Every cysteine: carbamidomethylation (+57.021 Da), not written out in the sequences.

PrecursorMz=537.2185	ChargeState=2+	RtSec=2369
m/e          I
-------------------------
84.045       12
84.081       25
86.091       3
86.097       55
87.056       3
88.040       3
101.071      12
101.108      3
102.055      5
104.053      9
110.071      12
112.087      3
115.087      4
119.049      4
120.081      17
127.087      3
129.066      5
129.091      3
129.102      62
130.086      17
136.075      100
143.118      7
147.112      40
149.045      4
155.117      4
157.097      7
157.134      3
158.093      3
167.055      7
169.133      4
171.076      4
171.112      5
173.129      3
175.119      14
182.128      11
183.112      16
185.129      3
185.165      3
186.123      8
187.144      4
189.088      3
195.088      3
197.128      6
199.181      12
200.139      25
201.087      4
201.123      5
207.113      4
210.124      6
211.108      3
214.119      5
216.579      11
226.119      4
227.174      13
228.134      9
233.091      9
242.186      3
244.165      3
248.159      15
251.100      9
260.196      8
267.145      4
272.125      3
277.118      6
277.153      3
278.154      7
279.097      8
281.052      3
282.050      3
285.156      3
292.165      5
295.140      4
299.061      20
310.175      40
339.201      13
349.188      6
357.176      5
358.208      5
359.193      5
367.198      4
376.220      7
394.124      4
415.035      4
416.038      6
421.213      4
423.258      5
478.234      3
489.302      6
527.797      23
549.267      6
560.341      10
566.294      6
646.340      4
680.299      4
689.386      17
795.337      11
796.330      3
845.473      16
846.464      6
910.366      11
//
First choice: YDDMAEAMK (prob. 99%)
Elemental formula: C44H68N10O17S2
Calculated mass: 1072.4205 Da
Bonds covered: 8 of 8
Residues whose order the peaks leave open: none
Matched peaks:
84.045  imm(E-H2O)
84.081  imm(K-NH3)
88.040  imm(D)
101.108  imm(K)
102.055  imm(E)
104.053  imm(M)
129.102  y1-H2O+
130.086  y1-NH3+
136.075  imm(Y)
147.112  y1+
251.100  a2+
272.125  internal-AEA
278.154  y2+
279.097  b2+
349.188  y3+
394.124  b3+
478.234  y4+
549.267  y5+
680.299  y6+
795.337  y7+
910.366  y8+

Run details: Cleavage enzyme: trypsin. Precursors were fragmented using HCD; instrument: Q Exactive HF-X.